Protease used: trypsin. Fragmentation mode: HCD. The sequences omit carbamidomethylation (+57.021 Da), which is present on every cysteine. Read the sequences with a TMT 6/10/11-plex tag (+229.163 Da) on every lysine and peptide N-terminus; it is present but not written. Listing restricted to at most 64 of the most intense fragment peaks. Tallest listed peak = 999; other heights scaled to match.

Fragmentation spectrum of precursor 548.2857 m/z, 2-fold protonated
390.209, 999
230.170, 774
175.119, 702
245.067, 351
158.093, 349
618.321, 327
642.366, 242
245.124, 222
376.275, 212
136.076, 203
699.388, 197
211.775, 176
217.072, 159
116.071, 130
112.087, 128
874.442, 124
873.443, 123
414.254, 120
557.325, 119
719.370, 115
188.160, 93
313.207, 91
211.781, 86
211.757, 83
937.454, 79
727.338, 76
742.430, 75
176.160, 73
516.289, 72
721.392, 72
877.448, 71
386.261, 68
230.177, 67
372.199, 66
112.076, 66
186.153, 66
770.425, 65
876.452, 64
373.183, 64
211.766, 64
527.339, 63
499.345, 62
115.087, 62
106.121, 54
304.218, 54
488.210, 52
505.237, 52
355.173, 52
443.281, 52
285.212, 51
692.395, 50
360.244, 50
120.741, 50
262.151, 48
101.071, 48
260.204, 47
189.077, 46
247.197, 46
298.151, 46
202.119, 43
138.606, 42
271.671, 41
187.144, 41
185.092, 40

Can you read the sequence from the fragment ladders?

Precursor neutral mass is 1094.557 Da (m/z 548.2857, charge state 2+).

From the C-terminus, the y series, with water plus one proton (19.018) as its origin:
y1 175.119: +156.101 = R
y2 262.151: +87.032 = S
y(n) 390.209: +128.058 = a gap (could be Q, or A + G, in either order)
y(n) 505.237: +115.028 = D
y(n) 618.321: +113.084 = L/I
y(n) 719.370: +101.049 = T
From: last y ion; to: whole peptide (MH+); difference: 376.19 = M(+15.99) with the terminal +229.16

From these steps alone: M[+15.9949]TLD[gap 128.058]SR. Leu and Ile weigh the same, so both are written L.

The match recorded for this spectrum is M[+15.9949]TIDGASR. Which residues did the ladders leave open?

Gap 128.058 -> GA (128.059)
Peptide mass: 1094.559 Da (calculated).

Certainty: 99%
Ion assignments: 175.119: y1; 262.151: y2; 390.209: y4; 505.237: y5; 618.321: y6; 719.370: y7; 158.093: y1-NH3; 245.124: y2-NH3; 372.199: y4-H2O; 373.183: y4-NH3; 488.210: y5-NH3; 414.254: b2-CH4SO; 527.339: b3-CH4SO; 642.366: b4-CH4SO; 699.388: b5-CH4SO; 770.425: b6-CH4SO; 516.289: precursor-CH4SO(2+); 112.087: imm(R-NH3); 230.170: cleaved tag